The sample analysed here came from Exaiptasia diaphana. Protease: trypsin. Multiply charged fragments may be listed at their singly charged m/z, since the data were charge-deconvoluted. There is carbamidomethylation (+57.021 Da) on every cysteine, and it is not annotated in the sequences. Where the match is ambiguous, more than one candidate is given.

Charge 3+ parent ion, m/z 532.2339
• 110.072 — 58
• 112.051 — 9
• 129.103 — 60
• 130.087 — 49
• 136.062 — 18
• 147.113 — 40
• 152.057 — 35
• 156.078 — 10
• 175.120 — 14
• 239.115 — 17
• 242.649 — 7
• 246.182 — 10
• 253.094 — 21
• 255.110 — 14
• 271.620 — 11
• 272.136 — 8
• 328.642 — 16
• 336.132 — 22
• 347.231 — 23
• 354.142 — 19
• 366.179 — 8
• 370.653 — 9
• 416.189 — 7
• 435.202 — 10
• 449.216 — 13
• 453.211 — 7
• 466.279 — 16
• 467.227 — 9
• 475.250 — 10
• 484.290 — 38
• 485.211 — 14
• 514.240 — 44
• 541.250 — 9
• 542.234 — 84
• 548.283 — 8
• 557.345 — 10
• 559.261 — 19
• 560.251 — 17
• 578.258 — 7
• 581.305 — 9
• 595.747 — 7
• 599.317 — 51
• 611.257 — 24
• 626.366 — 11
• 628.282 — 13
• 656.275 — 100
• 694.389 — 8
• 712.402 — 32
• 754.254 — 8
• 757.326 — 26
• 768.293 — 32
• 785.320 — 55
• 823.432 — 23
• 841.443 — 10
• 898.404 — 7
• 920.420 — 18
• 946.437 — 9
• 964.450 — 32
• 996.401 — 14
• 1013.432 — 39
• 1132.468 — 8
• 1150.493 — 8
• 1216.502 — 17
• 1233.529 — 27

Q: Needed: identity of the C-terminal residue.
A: Lysine (K).

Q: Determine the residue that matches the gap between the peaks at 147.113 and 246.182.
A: The gap is 99.069, which matches valine (V), residue mass 99.068.

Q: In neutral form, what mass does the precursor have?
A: A neutral mass of 1593.680 Da follows from (m/z − 1.00728) × 3.

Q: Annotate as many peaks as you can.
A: y1 +K = 147.113, y2 +V = 246.182, y3 +T = 347.231, y4 +H = 484.290, y4^2 = 242.649, y5 +D = 599.317, y6 +L = 712.402, y7 +E = 841.443, b2 +DR = 272.136, b4 +SG = 416.189, b7 +S[Phospho]GN = 754.254, y1-18 = 129.103, y1-17 = 130.087, y4-18 = 466.279, y5-18 = 581.305, y6-18 = 694.389, y7-18 = 823.432, b2-17 = 255.110, b5-98 = 485.211, b6-98 = 542.234, b6-98^2 = 271.620, b7-98 = 656.275, b7-98^2 = 328.642, b8-98 = 785.320, b9-98 = 898.404, b10-98 = 1013.432, b11-98 = 1150.493, internal HT = 239.115, internal DH = 253.094, internal DHT-18 = 336.132, internal DHT = 354.142, internal LDH = 366.179, internal DHTV = 453.211, internal LDHT = 467.227, imm H = 110.072

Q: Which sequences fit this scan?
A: {"DRSGS[Phospho]GNELDHTVK": "very likely"}

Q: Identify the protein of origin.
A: F-actin-uncapping protein LRRC16A-like (A0A913XV34), residues 1128 to 1141 (shared; other genes: 1).

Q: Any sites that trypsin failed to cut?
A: 1 in total, after R2.

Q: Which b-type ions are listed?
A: b2, b4 and b7.